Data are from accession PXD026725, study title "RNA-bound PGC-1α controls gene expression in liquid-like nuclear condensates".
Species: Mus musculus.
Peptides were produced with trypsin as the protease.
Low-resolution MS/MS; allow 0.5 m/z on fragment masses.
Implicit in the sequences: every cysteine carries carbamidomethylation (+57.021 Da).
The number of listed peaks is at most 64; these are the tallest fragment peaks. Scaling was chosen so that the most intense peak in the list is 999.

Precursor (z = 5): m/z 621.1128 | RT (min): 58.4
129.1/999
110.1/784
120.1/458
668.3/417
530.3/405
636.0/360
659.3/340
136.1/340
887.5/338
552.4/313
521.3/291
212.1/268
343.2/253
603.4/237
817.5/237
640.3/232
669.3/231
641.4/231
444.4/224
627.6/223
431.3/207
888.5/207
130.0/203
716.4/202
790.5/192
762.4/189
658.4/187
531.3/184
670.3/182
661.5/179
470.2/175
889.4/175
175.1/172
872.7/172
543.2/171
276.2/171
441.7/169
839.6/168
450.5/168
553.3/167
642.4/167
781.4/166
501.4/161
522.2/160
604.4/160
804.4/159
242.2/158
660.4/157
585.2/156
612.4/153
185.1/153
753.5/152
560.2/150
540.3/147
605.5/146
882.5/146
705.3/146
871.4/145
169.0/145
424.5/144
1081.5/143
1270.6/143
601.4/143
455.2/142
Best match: M[Oxidation]KPGFEVKPPELDPLHPATNPMEHFAR (90%)
Error: +0.4 ppm
Intensity explained: 31%
Backbone bonds with an ion: 9 of 26
Taxon: Mus musculus
Precursor neutral mass: 3100.528 Da
Fragment annotation: y1 (175.1) | y4 (530.3) | y5 (659.3) | y6 (790.5) | y7 (887.5) | y7++ (444.4) | y8++ (501.4) | y11 (1270.6) | y11++ (636.0) | y14+++ (540.3) | b2 (276.2) | immonium H (110.1) | immonium F (120.1) | y4 isotope (531.3) | y5 isotope (660.4) | y7 isotope (888.5)